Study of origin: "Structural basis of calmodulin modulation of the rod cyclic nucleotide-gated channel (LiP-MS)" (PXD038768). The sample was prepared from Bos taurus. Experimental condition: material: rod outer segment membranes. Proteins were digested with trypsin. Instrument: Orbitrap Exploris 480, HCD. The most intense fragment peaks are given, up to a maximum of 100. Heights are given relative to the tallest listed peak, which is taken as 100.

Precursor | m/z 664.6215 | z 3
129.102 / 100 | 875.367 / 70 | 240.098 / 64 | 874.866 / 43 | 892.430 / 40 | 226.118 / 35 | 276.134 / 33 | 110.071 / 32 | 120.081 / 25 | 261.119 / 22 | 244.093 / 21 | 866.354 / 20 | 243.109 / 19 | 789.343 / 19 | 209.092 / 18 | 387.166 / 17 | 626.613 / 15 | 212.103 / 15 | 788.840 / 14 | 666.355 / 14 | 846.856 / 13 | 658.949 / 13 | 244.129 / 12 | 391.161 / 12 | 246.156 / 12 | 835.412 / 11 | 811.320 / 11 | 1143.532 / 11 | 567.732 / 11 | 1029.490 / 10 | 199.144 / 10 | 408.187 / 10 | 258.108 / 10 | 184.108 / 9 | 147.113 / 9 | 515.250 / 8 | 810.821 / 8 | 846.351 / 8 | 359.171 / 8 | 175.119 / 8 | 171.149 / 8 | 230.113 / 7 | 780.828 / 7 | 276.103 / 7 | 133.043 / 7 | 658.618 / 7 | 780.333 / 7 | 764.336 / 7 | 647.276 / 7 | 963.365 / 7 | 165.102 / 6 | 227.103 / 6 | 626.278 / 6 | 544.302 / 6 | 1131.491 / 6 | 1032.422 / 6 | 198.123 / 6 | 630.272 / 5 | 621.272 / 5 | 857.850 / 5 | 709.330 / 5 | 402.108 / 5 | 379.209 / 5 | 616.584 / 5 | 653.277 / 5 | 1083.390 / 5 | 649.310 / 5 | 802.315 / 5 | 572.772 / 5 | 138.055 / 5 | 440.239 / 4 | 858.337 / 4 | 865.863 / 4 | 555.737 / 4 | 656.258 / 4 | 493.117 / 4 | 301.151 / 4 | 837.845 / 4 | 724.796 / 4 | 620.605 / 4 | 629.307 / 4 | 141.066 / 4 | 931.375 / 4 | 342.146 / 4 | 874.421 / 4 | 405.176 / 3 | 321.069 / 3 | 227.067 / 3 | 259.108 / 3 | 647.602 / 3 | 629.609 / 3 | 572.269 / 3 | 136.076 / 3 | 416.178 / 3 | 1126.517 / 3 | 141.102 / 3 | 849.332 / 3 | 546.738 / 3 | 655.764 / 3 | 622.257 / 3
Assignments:
* 147.11 = y1 +K
* 649.31 = y5
* 835.41 = y7 +SV
* 892.43 = y8 +G
* 1029.49 = y9 +H
* 515.25 = y9²⁺
* 1143.53 = y10 +N
* 572.27 = y10²⁺
* 788.84 = y13²⁺ +C[Carbamidomethyl]C[Carbamidomethyl]I
* 846.35 = y14²⁺ +D
* 874.87 = y15²⁺ +G
* 626.28 = y16³⁺ +K
* 244.13 = b2 +DK
* 301.15 = b3 +G
* 416.18 = b4 +D
* 963.37 = b8
* 129.10 = y1-H2O
* 874.42 = y8-H2O
* 1126.52 = y10-NH3
* 780.33 = y13-NH3²⁺
* 837.85 = y14-NH3²⁺
* 865.86 = y15-H2O²⁺
* 866.35 = y15-NH3²⁺
* 226.12 = b2-H2O
* 227.10 = b2-NH3
* 1083.39 = b9-NH3
* 658.62 = parent-H2O³⁺
* 658.95 = parent-NH3³⁺
* 493.12 = int GDC[Carbamidomethyl]C[Carbamidomethyl]
* 110.07 = imm(H)
* 133.04 = imm(C(cam))
* 572.77 = y10²⁺ iso1
* 780.83 = y13-NH3²⁺ iso1
* 789.34 = y13²⁺ iso1
* 846.86 = y14²⁺ iso1
* 875.37 = y15²⁺ iso1
Interpretation: DKGDC[Carbamidomethyl]C[Carbamidomethyl]INHGSVC[Carbamidomethyl]RGEK, probability 99%
PTMs: carbamidomethylation on C5, carbamidomethylation on C6 and carbamidomethylation on C13 | Chemical formula: C76H126N28O29S3 | Error: +1.0 ppm | Backbone bonds with an ion: 10 of 16 | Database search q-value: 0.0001 | Source protein: Ectonucleotide pyrophosphatase/phosphodiesterase family member 1 (ENPP1, F1MNS5) | Position in protein: 172-188 | Residues the ladder does not order: C5-I7, S11-V12, C13-E16